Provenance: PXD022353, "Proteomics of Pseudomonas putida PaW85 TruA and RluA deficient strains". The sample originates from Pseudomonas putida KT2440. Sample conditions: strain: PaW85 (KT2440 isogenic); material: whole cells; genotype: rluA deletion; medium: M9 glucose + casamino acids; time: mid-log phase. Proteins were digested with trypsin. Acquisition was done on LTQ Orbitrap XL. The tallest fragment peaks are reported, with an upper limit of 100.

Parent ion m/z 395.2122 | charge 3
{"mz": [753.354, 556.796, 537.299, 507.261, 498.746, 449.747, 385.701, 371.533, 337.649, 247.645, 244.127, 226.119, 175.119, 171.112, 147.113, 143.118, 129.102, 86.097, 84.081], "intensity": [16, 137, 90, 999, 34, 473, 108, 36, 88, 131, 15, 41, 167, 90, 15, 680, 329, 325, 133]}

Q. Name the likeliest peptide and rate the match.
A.
- AVDKFEYRR	0.99

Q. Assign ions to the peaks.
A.
y1 175.119
y3^2 247.645
y5^2 385.701
y6^2 449.747
y7^2 507.261
y8^2 556.796
y8^3 371.533
b2 171.112
y7-NH3^2 498.746
a2 143.118
int DK 244.127
immonium K-NH3 84.081